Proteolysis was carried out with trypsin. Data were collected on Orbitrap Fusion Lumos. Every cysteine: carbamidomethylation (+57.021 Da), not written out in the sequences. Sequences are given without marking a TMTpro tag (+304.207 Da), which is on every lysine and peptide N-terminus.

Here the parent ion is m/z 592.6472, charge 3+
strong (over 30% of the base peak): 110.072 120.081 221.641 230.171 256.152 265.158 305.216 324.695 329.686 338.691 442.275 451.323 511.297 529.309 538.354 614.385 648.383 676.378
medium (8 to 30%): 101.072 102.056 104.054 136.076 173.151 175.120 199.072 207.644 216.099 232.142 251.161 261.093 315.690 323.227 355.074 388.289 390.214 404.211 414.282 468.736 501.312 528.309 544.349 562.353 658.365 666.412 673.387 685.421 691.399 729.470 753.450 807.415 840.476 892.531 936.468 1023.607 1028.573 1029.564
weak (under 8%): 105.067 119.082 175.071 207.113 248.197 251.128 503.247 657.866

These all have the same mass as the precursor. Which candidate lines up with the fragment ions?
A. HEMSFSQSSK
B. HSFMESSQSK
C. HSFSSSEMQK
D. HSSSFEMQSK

B, sequence HSFMESSQSK.

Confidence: 99%
Fragment matches: 451.323 -> y1 +K | 538.354 -> y2 +S | 666.412 -> y3 +Q | 753.450 -> y4 +S | 840.476 -> y5 +S | 442.275 -> b1 +H | 221.641 -> b1^2 | 529.309 -> b2 +S | 265.158 -> b2^2 | 676.378 -> b3 +F | 338.691 -> b3^2 | 807.415 -> b4 +M | 404.211 -> b4^2 | 936.468 -> b5 +E | 468.736 -> b5^2 | 511.297 -> b2-18 | 256.152 -> b2-18^2 | 658.365 -> b3-18 | 329.686 -> b3-18^2 | 503.247 -> b6-18^2 | 414.282 -> a1 | 501.312 -> a2 | 648.383 -> a3 | 175.071 -> int. SS | 216.099 -> int. SQ | 261.093 -> int. ME | 101.072 -> imm. Q | 102.056 -> imm. E | 104.054 -> imm. M | 110.072 -> imm. H | 120.081 -> imm. F | 305.216 -> cleaved tag